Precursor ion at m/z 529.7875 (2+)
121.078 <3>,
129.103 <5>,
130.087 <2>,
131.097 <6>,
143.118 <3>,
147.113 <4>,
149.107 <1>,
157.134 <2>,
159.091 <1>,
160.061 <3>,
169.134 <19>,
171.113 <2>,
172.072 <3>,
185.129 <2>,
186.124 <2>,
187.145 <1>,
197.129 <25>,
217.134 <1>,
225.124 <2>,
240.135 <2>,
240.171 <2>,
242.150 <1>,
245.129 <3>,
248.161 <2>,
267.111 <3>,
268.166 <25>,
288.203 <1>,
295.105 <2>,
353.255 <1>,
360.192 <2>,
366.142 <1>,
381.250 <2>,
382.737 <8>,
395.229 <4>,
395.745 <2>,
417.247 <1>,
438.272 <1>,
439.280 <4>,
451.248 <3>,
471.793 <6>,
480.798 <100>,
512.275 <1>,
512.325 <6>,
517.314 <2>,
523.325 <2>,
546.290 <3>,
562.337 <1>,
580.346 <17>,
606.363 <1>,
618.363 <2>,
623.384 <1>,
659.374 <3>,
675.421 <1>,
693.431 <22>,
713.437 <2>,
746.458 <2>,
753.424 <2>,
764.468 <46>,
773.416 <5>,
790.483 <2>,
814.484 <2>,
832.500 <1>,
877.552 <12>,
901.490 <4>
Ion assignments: 147.113 [y1], 248.161 [y2], 395.229 [y3], 523.325 [y4], 580.346 [y5], 693.431 [y6], 764.468 [y7], 382.737 [y7++], 877.552 [y8], 439.280 [y8++], 295.105 [b2], 366.142 [b3], 129.103 [y1-H2O], 130.087 [y1-NH3], 562.337 [y5-H2O], 675.421 [y6-H2O], 746.458 [y7-H2O], 197.129 [b2-H3PO4], 268.166 [b3-H3PO4], 381.250 [b4-H3PO4], 438.272 [b5-H3PO4], 713.437 [b7-H3PO4], 814.484 [b8-H3PO4], 267.111 [a2], 480.798 [parent-H3PO4++], 143.118 [int LG-CO], 157.134 [int IA-CO], 171.113 [int LG], 185.129 [int IA], 186.124 [int GK], 242.150 [int ALG]
Possible sequences: {"T[Phospho]IALGKFTK": "99%"}
Mods: phosphorylation on T1 | Formula: C46H80N11O15P | Cleavages seen: 8 of 8 | Species: Arabidopsis thaliana

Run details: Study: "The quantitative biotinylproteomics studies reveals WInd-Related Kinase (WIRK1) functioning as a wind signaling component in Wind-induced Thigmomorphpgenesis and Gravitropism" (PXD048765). The analysed material came from Arabidopsis thaliana. The sample: material: aerial parts; treatment: wind 4 m/s for 5 min; genotype: MKK1-TurboID transgenic. Which instrument? Orbitrap Fusion Lumos.